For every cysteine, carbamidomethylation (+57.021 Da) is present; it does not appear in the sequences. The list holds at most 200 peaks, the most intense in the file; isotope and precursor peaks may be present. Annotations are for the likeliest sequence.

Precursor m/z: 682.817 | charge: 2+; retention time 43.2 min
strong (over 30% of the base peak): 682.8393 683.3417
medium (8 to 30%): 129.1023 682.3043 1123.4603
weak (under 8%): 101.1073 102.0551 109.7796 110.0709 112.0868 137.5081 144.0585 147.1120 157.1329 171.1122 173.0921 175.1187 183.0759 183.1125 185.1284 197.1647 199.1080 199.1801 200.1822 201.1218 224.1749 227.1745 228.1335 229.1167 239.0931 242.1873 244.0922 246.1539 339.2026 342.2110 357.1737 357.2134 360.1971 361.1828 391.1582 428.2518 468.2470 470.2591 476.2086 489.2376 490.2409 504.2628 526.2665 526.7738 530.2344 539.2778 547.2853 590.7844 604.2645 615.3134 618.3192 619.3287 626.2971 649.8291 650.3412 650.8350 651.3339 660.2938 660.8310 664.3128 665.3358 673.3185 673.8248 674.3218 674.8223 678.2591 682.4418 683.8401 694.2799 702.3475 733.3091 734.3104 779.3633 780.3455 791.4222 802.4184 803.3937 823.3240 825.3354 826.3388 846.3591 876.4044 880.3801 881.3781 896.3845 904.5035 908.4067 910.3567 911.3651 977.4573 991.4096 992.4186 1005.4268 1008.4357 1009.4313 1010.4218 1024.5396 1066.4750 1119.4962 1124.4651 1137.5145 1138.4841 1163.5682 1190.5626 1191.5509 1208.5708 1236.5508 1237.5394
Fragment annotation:
- 175.1187: y1 +R
- 246.1539: y2 +A
- 360.1971: y3 +N
- 489.2376: y4 +E
- 604.2645: y5 +D
- 733.3091: y6 +E
- 880.3801: y7 +F
- 1008.4357: y8 +Q
- 1123.4603: y9 +D
- 1236.5508: y10 +L
- 242.1873: b2 +KL
- 357.2134: b3 +D
- 876.4044: b7
- 1119.4962: b9 +EN
- 991.4096: y8-NH3
- 224.1749: b2-H2O
- 339.2026: b3-H2O
- 468.2470: b4-NH3
- 615.3134: b5-NH3
- 101.1073: a1
- 673.8248: prec-H2O++
- 674.3218: prec-NH3++
- 357.1737: internal-LDQ
- 391.1582: internal-DQF
- 102.0551: imm E
- 112.0868: imm R-NH3
- 490.2409: y4 isotope
- 674.8223: prec-NH3++ isotope
- 734.3104: y6 isotope
- 881.3781: y7 isotope
- 992.4186: y8-NH3 isotope
- 1009.4313: y8 isotope
- 1124.4651: y9 isotope
Peptide call: KLDQFEDENAR (probable, 90%)
PTMs: none
Molecular formula: C57H89N17O22
Calculated mass: 1363.6368 Da
Explained intensity: 25%
Bond coverage: 10 of 10
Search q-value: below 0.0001
Precursor neutral mass: 1363.619 Da
Order not shown by the fragments: none

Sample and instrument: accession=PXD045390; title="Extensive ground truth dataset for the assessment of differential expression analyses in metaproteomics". Digestion was done with trypsin. Instrument: Orbitrap Exploris 480; fragmentation: HCD.